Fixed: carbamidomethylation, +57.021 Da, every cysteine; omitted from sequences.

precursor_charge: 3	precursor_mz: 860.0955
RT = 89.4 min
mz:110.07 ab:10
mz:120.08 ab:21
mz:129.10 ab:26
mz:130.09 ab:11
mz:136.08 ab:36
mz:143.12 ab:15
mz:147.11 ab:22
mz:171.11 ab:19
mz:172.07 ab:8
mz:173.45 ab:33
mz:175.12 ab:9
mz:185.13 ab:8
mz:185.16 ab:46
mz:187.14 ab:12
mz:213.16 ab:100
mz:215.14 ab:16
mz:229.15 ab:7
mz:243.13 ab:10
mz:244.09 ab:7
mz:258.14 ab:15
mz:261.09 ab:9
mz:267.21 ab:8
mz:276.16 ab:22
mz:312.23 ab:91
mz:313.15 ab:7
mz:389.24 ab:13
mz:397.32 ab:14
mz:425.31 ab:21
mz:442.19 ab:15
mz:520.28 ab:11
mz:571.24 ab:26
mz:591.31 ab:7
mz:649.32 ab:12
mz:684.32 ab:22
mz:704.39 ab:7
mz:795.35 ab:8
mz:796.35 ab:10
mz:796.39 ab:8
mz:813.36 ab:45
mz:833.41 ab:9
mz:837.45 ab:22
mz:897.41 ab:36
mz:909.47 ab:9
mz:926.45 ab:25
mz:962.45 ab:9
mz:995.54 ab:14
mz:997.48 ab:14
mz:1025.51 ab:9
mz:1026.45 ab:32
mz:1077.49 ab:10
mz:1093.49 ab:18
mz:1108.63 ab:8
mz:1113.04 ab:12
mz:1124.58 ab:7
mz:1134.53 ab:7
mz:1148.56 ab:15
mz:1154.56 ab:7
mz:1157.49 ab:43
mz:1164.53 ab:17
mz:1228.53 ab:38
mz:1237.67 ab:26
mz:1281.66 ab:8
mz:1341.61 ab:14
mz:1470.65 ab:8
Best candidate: VLVIPTNEELEIAMETM(+15.99)EMIEK
How sure: 0.99
Modifications: oxidation on M17
Theoretical neutral mass: 2577.2628 Da
Mass error: +0.7 ppm
Bonds covered: 16 of 21
Source protein: Acetate kinase (ackA, A0AA86ALM5)
Protein positions: 379-400
Order taken from the database: V1-L2, P5-E9
Matched peaks:
mz,ion
213.16,b2
312.23,b3
185.16,a2
1157.49,y9
1228.53,y10
897.41,y7
1026.45,y8
129.10,y1-H2O
1237.67,b11
571.24,int(PTNEE)
147.11,y1
684.32,int(PTNEEL)
276.16,y2
425.31,b4
1093.49,y9-CH4SO
1164.53,y10-CH4SO
215.14,int(EL-CO)
258.14,y2-H2O
442.19,int(PTNE)
995.54,b9
397.32,a4
1341.61,y11
389.24,y3
649.32,y5
520.28,y4
130.09,y1-NH3
796.35,y6
1077.49,y18++
243.13,int(EL)
962.45,y8-CH4SO
261.09,int(ME)
833.41,y7-CH4SO
1108.63,b10
185.13,int(IA)
1470.65,y12
313.15,int(PTN)
244.09,int(NE)

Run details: Species in the dataset: Sulfurospirillum multivorans and Sulfurospirillum cavolei NBRC 109482. Sample conditions: material: cells; extract: crude extract, short SDS gel cleanup. Digestion: trypsin. Mass spectrometer: Orbitrap Fusion. Fragmentation method: HCD.